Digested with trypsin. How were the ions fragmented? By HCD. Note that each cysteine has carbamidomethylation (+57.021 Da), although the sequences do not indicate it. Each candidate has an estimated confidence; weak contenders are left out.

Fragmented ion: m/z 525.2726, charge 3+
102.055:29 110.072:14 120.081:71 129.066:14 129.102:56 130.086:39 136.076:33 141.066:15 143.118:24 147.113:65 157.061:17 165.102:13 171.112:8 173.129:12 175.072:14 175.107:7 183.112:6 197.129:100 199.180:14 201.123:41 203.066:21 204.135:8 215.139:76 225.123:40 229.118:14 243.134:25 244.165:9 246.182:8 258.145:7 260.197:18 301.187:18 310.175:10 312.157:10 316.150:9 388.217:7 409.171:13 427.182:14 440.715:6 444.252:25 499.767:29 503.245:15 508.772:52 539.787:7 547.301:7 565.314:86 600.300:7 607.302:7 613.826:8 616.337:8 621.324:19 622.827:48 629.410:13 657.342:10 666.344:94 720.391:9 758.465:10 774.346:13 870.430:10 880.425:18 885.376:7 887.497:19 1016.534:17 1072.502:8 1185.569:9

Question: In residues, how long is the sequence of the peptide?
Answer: The peptide is 13 residues long.

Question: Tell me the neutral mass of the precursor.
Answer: The calculation (m/z − 1.00728) × 3 returns 1572.796 Da.

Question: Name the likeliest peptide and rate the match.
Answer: ELSDLEEENRVLK
ID confidence: 99%

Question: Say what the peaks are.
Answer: a1 = 102.06 | y1-H2O = 129.10 | y1-NH3 = 130.09 | y1 = 147.11 | internal LS-CO = 173.13 | internal SD-CO = 175.07 | internal LS-H2O = 183.11 | internal LS = 201.12 | internal SD = 203.07 | a2 = 215.14 | b2-H2O = 225.12 | internal DL = 229.12 | b2 = 243.13 | y2 = 260.20 | b3-H2O = 312.16 | internal LSD = 316.15 | b4-H2O = 427.18 | y7^2 = 444.25 | y8-H2O^2 = 499.77 | y8^2 = 508.77 | y9^2 = 565.31 | y10-H2O^2 = 613.83 | y10^2 = 622.83 | y5 = 629.41 | y11-H2O^2 = 657.34 | y11^2 = 666.34 | y7 = 887.50 | y8 = 1016.53

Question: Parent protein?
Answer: Cytospin-B (SPECC1, Q5M775), residues 239 to 251.

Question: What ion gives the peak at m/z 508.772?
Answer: m/z 508.772 = y8^2; the last 8 residues (EEENRVLK), charge 2+.